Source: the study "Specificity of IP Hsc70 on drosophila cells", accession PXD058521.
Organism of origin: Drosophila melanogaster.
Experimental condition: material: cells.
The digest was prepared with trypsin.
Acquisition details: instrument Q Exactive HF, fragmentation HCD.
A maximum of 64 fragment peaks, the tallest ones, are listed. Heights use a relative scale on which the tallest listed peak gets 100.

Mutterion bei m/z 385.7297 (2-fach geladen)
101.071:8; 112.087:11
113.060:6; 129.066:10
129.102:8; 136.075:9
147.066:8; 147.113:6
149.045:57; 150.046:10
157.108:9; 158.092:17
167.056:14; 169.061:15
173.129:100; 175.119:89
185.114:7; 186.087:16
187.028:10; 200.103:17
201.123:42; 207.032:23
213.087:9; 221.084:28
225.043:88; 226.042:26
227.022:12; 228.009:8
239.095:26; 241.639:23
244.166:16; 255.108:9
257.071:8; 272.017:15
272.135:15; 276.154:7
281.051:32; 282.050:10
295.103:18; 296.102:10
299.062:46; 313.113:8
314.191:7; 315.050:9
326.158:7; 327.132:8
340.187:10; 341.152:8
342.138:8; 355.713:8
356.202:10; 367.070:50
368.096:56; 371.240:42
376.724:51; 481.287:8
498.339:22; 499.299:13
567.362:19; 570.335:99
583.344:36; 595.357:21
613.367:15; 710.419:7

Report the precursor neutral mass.
Mass (neutral) 769.445 Da, computed as (m/z − 1.00728) × 2.

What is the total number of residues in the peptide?
A total of 7 residues.

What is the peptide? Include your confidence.
SLAQPVR
Confidence: 0.90

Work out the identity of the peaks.
y1 at 175.119 | y3 at 371.240 | y4 at 499.299 | y5 at 570.335 | b2 at 201.123 | y1-H2O at 157.108 | y1-NH3 at 158.092 | y4-H2O at 481.287 | y4-NH3 2+ at 241.639 | a2 at 173.129 | a3 at 244.166 | precursor-H2O 2+ at 376.724 | immonium Q at 101.071 | immonium R-NH3 at 112.087

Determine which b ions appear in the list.
b2.

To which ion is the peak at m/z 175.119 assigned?
It is y1 at m/z 175.119: the last residue (R), charge 1+.

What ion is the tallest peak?
The signal at m/z 173.129 is annotated a2: the first 2 residues (SL), charge 1+, minus CO.

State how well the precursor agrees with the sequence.
m/z calculated: 385.7296. Resulting error: +0.3 ppm.